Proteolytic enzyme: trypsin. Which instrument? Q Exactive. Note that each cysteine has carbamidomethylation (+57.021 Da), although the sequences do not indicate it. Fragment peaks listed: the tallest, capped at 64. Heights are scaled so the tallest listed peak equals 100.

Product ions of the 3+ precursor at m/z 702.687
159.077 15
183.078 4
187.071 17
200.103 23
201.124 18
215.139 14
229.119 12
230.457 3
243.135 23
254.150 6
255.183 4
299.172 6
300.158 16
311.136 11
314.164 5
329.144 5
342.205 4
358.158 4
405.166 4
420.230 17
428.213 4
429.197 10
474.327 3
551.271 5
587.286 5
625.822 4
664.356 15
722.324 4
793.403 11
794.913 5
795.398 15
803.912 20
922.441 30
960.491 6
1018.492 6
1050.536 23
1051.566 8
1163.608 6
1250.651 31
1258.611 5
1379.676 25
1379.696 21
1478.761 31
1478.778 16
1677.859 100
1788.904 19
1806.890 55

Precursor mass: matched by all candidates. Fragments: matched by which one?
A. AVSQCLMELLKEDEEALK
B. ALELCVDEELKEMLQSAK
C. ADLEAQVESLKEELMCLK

Best fit: C

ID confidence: 0.99
Matched peaks: 159.077 a2, 187.071 b2, 200.103 int(AQ), 201.124 int(SL), 215.139 int(LE-CO), 229.119 int(DL), 243.135 int(LE), 299.172 int(AQV), 300.158 b3, 311.136 int(EAQ-H2O), 329.144 int(EAQ), 405.166 int(LMC), 420.230 y3, 428.213 int(EAQV), 429.197 b4, 551.271 y4, 625.822 y10++, 664.356 y5, 793.403 y6, 794.913 y13-H2O++, 795.398 y13-NH3++, 803.912 y13++, 922.441 y7, 960.491 y16++, 1050.536 y8, 1163.608 y9, 1250.651 y10, 1379.696 y11, 1478.761 y12, 1677.859 y14, 1788.904 y15-H2O, 1806.890 y15